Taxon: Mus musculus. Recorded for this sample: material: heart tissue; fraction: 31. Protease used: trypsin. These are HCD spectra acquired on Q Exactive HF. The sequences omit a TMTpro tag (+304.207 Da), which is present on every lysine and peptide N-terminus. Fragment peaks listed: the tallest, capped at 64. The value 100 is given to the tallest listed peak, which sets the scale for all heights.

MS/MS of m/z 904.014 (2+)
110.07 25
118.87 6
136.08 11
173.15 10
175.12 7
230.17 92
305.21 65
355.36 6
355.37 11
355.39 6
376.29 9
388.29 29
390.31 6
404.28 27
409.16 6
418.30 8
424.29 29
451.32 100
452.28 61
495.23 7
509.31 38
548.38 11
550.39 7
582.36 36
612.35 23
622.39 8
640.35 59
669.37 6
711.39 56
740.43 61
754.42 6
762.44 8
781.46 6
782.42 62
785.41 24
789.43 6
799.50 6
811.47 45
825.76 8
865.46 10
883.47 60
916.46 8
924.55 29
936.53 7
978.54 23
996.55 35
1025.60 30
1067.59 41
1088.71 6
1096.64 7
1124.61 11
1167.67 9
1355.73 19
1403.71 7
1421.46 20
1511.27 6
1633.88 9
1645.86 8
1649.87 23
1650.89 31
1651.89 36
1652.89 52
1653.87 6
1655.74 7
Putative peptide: FGMAATLAGTMK
Reliability: almost certain, 99%
Modified residues: only the fixed ones; Monoisotopic mass: 1806.0029 Da; Matched intensity: 62%; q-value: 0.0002; Organism: Mus musculus; Observed mass: 1806.013 Da; Stretches of unproven order: none
Ions assigned: [(451.32, "y1"), (582.36, "y2"), (740.43, "y4"), (811.47, "y5"), (924.55, "y6"), (1025.60, "y7"), (1096.64, "y8"), (1167.67, "y9"), (1355.73, "y11"), (452.28, "b1"), (509.31, "b2"), (640.35, "b3"), (711.39, "b4"), (782.42, "b5"), (883.47, "b6"), (996.55, "b7"), (1067.59, "b8"), (1124.61, "b9"), (669.37, "y11-H2O(2+)"), (865.46, "b6-H2O"), (978.54, "b7-H2O"), (424.29, "a1"), (612.35, "a3"), (754.42, "a5"), (305.21, "whole tag")]